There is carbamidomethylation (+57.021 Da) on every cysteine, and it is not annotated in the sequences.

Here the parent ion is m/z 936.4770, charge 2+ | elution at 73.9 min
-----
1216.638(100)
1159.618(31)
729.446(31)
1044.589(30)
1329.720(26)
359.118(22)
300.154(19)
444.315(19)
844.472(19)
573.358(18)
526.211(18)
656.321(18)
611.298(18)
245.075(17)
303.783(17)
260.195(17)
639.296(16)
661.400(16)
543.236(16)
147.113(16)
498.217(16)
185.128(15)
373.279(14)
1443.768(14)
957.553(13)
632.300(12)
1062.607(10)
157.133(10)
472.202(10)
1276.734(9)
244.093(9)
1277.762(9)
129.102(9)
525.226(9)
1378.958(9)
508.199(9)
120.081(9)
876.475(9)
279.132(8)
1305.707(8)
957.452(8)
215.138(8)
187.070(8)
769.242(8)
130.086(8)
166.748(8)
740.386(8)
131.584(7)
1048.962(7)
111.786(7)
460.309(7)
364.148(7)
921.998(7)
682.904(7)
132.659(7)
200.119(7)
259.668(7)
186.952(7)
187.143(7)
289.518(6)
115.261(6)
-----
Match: LADENLGDSLDGVEALIK
P(correct): 0.99
Calculated monoisotopic mass: 1870.9524 Da
Error: -6.9 ppm
Intensity explained: 65%
Cleavages seen: 15 of 17
Source protein: Spectrin alpha chain, non-erythrocytic 1-like (LOC116308157, A0A6P8J9G7)
Neutral mass: 1870.939 Da
Specificity: one end was not made by the enzyme
Interpreted peaks: {"147.113": "y(1) +K", "260.195": "y(2) +I", "373.279": "y(3) +L", "444.315": "y(4) +A", "573.358": "y(5) +E", "729.446": "y(7) +GV", "844.472": "y(8) +D", "957.553": "y(9) +L", "1044.589": "y(10) +S", "1159.618": "y(11) +D", "1216.638": "y(12) +G", "1329.720": "y(13) +L", "1443.768": "y(14) +N", "185.128": "b(2) +LA", "300.154": "b(3) +D", "543.236": "b(5) +EN", "656.321": "b(6) +L", "129.102": "y(1)-18", "130.086": "y(1)-17", "525.226": "b(5)-18", "526.211": "b(5)-17", "639.296": "b(6)-17", "157.133": "a(2)", "187.070": "int AD", "244.093": "int EN", "245.075": "int DE", "359.118": "int DEN", "472.202": "int DENL"}

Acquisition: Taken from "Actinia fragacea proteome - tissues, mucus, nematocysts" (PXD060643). The specimen is from Actinia fragacea. Experimental condition: extract: SDT buffer protein extract, trypsin digest. The peptides result from digestion with trypsin. The spectra come from Q Exactive HF, and fragmentation was by HCD.